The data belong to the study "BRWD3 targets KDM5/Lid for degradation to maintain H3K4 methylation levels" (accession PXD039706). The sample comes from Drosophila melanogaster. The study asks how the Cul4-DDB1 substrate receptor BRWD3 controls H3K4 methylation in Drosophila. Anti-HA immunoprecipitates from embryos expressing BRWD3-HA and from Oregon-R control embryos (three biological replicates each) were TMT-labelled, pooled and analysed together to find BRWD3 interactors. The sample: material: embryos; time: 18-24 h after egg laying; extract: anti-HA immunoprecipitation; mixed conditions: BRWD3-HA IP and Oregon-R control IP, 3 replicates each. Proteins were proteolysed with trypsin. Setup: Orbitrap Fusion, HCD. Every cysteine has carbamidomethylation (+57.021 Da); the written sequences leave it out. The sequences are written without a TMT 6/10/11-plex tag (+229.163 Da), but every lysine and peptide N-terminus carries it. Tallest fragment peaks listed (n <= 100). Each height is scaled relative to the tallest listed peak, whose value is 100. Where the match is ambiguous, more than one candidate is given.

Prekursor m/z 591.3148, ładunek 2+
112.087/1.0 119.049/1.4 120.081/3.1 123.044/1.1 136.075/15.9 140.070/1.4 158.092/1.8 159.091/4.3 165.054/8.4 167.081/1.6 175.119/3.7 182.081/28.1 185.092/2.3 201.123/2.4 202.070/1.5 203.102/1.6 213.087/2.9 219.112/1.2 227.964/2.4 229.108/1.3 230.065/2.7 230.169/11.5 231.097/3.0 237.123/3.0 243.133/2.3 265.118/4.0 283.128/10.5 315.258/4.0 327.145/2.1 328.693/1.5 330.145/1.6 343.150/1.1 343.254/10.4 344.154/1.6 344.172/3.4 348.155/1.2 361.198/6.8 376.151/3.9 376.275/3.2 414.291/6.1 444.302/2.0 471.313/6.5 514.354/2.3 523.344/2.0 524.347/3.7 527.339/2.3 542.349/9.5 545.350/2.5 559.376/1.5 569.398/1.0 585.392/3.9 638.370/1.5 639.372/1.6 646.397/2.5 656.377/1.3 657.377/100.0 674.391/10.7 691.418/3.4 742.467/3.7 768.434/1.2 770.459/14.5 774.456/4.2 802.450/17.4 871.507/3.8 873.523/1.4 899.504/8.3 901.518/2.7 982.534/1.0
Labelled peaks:
- 182.081: y1 +Y
- 283.128: y2 +T
- 343.254: b1 +L
- 414.291: b2 +A
- 471.313: b3 +G
- 542.349: b4 +A
- 657.377: b5 +D
- 770.459: b6 +I
- 899.504: b7 +E
- 265.118: y2-H2O
- 639.372: b5-H2O
- 982.534: b8-H2O
- 315.258: a1
- 514.354: a4
- 742.467: a6
- 871.507: a7
- 203.102: int. ET-CO
- 213.087: int. ET-H2O
- 231.097: int. ET
- 243.133: int. IE
- 136.075: Y immonium
- 230.169: whole tag
Likeliest peptide: LAGADIETY (confident, 99%)
Molecular formula: C50[13C]4H85N10[15N]O18
Monoisotopic mass: 1180.6179 Da
Error: -2.4 ppm
Cleavages seen: 8 of 8
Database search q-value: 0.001
Termini: one end was not made by the enzyme
Order not fixed by the main ion series: none